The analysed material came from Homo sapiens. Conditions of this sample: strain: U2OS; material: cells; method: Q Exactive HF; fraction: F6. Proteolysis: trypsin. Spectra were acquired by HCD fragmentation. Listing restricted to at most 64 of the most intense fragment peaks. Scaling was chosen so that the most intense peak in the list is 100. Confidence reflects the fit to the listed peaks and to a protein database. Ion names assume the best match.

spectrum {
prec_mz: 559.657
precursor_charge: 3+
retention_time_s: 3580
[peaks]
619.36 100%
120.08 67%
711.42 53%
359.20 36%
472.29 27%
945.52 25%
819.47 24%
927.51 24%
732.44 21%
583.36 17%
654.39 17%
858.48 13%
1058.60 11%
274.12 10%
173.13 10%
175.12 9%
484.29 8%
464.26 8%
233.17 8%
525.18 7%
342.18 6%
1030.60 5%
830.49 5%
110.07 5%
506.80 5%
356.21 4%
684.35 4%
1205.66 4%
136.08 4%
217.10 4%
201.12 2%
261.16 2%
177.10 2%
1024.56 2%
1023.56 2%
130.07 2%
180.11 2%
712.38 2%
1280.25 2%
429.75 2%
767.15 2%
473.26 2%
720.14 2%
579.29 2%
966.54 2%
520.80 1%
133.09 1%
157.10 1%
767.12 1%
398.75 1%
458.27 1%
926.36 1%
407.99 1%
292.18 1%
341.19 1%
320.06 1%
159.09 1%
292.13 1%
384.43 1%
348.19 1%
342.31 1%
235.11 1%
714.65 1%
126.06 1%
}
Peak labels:
619.36	y5
120.08	imm(F)
711.42	b7
359.20	y3
472.29	y4
945.52	b9
819.47	y7
927.51	b9-H2O
732.44	y6
583.36	b5
654.39	b6
858.48	b8
1058.60	b10
274.12	internal GFS-H2O
173.13	internal SI-CO
175.12	y1
484.29	b4
464.26	b9-H2O²⁺
233.17	internal IF-CO
342.18	y3-NH3
1030.60	a10
830.49	a8
356.21	b7²⁺
1205.66	b11
217.10	internal FS-H2O
201.12	internal SI
261.16	internal IF
1024.56	y9 13C
1023.56	y9
180.11	y3²⁺
429.75	b8²⁺
473.26	b9²⁺
966.54	y8
520.80	b10-H2O²⁺
292.18	b5²⁺
341.19	y3-H2O
292.13	internal GFS
348.19	internal FSI
235.11	internal FS
Putative IDs:
1. RLVDVAGFSIFIPSR, 0.99
Molecular formula: C78H125N21O20
Calculated mass: 1675.9410 Da